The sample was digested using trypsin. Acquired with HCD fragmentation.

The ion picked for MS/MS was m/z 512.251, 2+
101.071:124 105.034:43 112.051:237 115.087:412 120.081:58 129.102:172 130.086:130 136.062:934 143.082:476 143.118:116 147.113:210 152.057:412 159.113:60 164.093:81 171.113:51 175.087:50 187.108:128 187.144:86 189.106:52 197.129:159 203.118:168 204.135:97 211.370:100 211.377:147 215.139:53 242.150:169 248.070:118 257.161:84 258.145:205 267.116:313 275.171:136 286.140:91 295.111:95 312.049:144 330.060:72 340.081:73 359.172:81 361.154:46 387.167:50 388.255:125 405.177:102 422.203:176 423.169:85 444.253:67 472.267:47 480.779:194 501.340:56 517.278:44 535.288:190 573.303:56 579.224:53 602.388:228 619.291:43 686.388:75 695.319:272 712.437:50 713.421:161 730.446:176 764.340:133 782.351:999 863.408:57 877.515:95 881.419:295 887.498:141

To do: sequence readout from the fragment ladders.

Taking the precursor at m/z 512.251 with its charge of 2+, we get a neutral mass of 1022.487 Da.

Here is the y series, read from the C-terminus and starting from water plus a proton (19.018):
y1 147.113: +128.095 = K
y2 204.135: +57.022 = G
y 422.203: +218.068 = a gap (could be A + M(+15.99), or M + S, in either order)
y 535.288: +113.085 = L/I
y 695.319: +160.031 = C(+57.02)
y 782.351: +87.032 = S
y 881.419: +99.068 = V
The last y ion falls 142.08 short of MH+, which corresponds to tentatively A + A

b-ion ladder, read starting at the N-terminus, from a single proton (1.007):
b2 143.082: +142.075 = tentatively A + A
b3 242.150: +99.068 = V

Reading, N- to C-terminus: (142.075 Da)VSC[+57.0215]L(218.068 Da)GK (unresolved stretches are given as masses). L = Leu or Ile.

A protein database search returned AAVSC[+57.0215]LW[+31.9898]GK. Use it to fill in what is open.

The gap of 142.075 is AA, calculated 142.074.
The gap of 218.068 is W[+31.9898], calculated 218.069.
The whole peptide comes to 1022.486 Da, against 1022.487 measured.

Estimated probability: 0.90
Peak assignments:
147.113 → y1
204.135 → y2
422.203 → y3
535.288 → y4
695.319 → y5
782.351 → y6
881.419 → y7
143.082 → b2
242.150 → b3
129.102 → y1-H2O
130.086 → y1-NH3
187.108 → y2-NH3
405.177 → y3-NH3
517.278 → y4-H2O
764.340 → y6-H2O
863.408 → y7-H2O
115.087 → a2
258.145 → int(AVS)
361.154 → int(SC[+57.0215]L)
579.224 → int(SC[+57.0215]LW[+31.9898])